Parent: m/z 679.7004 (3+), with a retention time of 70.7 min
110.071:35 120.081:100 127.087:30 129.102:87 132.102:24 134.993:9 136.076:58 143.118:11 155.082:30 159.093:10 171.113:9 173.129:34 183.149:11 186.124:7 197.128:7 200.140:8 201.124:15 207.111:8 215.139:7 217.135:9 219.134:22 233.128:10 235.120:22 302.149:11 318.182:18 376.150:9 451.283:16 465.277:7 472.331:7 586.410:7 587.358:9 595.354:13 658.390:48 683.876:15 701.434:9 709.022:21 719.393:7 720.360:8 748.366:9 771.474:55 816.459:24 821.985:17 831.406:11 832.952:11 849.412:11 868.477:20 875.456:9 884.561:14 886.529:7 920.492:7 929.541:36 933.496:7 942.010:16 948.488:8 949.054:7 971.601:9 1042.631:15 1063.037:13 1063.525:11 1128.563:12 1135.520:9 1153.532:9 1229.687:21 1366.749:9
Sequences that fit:
1) GPFANIAHGNSSIIADRIAL: high, 99%
Molecular formula: C90H145N27O27
Precursor error: -0.5 ppm
Cleavages seen: 13 of 19
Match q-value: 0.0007
Source protein: C-1-tetrahydrofolate synthase, cytoplasmic (MTHFD1, P11586)
Location: 637-656
Measured neutral mass: 2036.079 Da
Order not shown by the fragments: G1-P2, N5-I6, G9-S11, R17-A19
Marked peaks:
132.102,y1
472.331,y4
587.358,y5
658.390,y6
771.474,y7
884.561,y8
971.601,y9
1229.687,y12
1366.749,y13
683.876,y13 2+
719.393,y14 2+
832.952,y16 2+
868.477,y17 2+
942.010,y18 2+
155.082,b2
302.149,b3
1153.532,b12
933.496,y18-NH3 2+
1135.520,b12-H2O
127.087,a2
173.129,internal SI-CO
201.124,internal SI
110.071,imm H
120.081,imm F

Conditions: Species listed for the study: Escherichia coli and Homo sapiens. Digestion protocol: none (no protease). Recorded with HCD fragmentation (instrument: Orbitrap Exploris 480).